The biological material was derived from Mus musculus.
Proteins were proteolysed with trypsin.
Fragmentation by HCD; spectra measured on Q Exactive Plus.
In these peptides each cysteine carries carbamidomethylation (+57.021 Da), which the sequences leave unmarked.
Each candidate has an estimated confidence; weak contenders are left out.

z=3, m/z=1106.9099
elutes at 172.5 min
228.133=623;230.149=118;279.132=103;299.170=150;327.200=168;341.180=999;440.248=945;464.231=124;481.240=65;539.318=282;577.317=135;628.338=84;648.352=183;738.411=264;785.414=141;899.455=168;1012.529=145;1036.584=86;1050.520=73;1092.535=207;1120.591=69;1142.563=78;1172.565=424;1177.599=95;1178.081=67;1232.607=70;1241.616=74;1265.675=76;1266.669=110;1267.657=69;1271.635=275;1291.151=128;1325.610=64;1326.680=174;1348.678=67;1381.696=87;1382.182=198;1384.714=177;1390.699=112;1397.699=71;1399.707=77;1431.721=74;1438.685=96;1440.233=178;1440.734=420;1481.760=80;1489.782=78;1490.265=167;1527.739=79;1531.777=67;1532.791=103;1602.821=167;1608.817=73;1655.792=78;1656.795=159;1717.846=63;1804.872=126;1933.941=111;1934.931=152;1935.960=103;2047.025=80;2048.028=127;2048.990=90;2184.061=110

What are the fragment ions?
464.231 y4; 577.317 y5 +L; 648.352 y6 +A; 785.414 y7 +H; 899.455 y8 +N; 1012.529 y9 +L; 1172.565 y10 +C; 1271.635 y11 +V; 1384.714 y12 +L; 1531.777 y13 +F; 1602.821 y14 +A; 1717.846 y15 +D; 1804.872 y16 +S; 1933.941 y17 +E; 2047.025 y18 +L; 2184.061 y19 +H; 1092.535 y19 2+; 1177.599 y21 2+ +AV; 1241.616 y22 2+ +Q; 1291.151 y23 2+ +V; 1326.680 y24 2+ +A; 1390.699 y25 2+ +Q; 1440.233 y26 2+ +V; 1489.782 y27 2+ +V; 341.180 b3 +(ac)-AVQ; 440.248 b4 +V; 539.318 b5 +V; 738.411 b7 +QA; 1036.584 b10 +VQA; 1267.657 b23 2+; 1232.607 y22-H2O 2+; 1381.696 y25-H2O 2+; 1382.182 y25-NH3 2+; 1431.721 y26-NH3 2+; 628.338 b12-NH3 2+; 228.133 int(VQ); 299.170 int(VQA); 327.200 int(VQV); 1440.734 y26 2+ isotope; 1532.791 y13 isotope; 1934.931 y17 isotope; 2048.028 y18 isotope

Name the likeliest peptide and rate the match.
(ac)-AVQVVQAVQAVHLESDAFLVCLNHALSTEK
ID confidence: confident

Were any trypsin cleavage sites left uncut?
No missed cleavages.

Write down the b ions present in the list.
b3, b4, b5, b7, b10 and b23.